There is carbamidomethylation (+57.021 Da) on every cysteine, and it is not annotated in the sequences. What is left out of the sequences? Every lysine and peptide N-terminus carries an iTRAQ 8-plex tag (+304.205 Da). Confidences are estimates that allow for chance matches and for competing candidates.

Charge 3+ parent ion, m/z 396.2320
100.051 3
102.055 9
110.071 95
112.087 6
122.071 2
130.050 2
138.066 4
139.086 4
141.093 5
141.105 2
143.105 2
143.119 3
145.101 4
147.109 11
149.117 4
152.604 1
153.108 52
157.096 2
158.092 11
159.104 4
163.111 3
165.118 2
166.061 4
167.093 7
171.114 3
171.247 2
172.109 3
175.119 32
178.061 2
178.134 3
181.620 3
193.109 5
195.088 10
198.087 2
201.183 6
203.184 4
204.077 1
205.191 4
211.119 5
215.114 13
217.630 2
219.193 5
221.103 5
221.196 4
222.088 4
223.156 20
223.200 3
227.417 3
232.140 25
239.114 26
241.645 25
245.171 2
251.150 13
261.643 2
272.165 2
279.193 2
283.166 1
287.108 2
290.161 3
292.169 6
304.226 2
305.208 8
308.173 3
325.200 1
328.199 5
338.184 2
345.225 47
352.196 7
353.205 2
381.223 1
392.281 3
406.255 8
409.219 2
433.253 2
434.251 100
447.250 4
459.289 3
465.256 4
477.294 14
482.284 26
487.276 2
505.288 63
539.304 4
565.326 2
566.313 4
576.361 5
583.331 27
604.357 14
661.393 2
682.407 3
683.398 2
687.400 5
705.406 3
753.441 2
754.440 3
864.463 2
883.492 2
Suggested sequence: EAVTHIGR
Confidence in the match: firm, 99%
Molecular formula: C44[13C]7H87N16[15N]O15; Error: -2.6 ppm; Matched intensity: 73%; Bond coverage: 7 of 7; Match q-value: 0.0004; From protein: Eukaryotic translation initiation factor 4E (EIF4E, A0A452E0G5); Neutral mass: 1185.674 Da; Order taken from the database: none
Peak identities:
102.055 imm(E)
110.071 imm(H)
112.087 imm(R-NH3)
143.119 internal AV-CO
158.092 y_1-NH3
171.114 internal AV
175.119 y_1
211.119 internal TH-CO
215.114 y_2-NH3
221.103 internal TH-H2O
223.156 internal HI-CO
232.140 y_2
239.114 internal TH
241.645 y_4²⁺
251.150 internal HI
283.166 y_5-H2O²⁺
292.169 y_5²⁺
308.173 internal HIG
328.199 y_3-NH3
338.184 internal VTH
345.225 y_3
352.196 internal THI
406.255 a_1
409.219 internal AVTH
434.251 b_1
465.256 y_4-NH3
477.294 a_2
482.284 y_4
487.276 b_2-H2O
505.288 b_2
565.326 y_5-H2O
576.361 a_3
583.331 y_5
604.357 b_3
687.400 b_4-H2O
705.406 b_4
753.441 y_7

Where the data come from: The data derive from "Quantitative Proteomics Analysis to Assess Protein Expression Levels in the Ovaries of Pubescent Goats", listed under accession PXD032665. The analysed material came from Capra hircus. Conditions of this sample: strain: Anhui white goat; material: ovary; itraq mix: prepubertal and pubertal ovaries. The enzyme used for digestion was trypsin. MS/MS acquired on Q Exactive HF.